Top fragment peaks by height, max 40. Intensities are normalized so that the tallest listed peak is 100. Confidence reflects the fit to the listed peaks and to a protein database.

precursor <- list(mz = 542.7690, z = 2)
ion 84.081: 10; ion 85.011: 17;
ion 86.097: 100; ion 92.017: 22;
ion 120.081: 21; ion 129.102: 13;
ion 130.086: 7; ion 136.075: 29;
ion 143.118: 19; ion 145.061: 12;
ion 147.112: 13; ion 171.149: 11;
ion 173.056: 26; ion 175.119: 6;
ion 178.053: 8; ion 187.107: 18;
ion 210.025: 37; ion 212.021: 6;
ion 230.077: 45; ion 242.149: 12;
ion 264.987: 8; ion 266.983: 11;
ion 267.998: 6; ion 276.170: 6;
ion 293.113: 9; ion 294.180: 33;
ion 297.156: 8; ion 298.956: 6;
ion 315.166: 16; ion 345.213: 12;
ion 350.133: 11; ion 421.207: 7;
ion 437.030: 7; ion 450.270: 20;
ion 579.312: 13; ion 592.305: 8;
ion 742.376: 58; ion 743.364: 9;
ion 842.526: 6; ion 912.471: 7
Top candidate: N(deam)GGIYEGVFK
Assignment confidence: 0.98
Modifications: deamidation on N1; Formula: C50H73N11O16; Matched intensity: 61%; Bond coverage: 7 of 9; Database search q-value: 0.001; Species: Mus musculus; Neutral mass: 1083.523 Da
Fragment assignments:
| m/z | ion |
|---|---|
| 147.112 | y_1 |
| 294.180 | y_2 |
| 450.270 | y_4 |
| 579.312 | y_5 |
| 742.376 | y_6 |
| 173.056 | b_2 |
| 230.077 | b_3 |
| 129.102 | y_1-H2O |
| 130.086 | y_1-NH3 |
| 276.170 | y_2-H2O |
| 145.061 | a_2 |
| 293.113 | internal-YE |
| 350.133 | internal-YEG |
| 84.081 | K-NH3 immonium |
| 86.097 | L/I immonium |
| 120.081 | F immonium |
| 136.075 | Y immonium |

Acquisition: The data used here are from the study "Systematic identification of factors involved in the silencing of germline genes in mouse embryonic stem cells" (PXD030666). organism=Mus musculus. The sample: material: embryonic stem cells; genotype: Usp7 knockout; treatment: anti-USP7 immunoprecipitation; extract: USP7 immunoprecipitate. Digestion was done with trypsin. Run on Q Exactive Plus.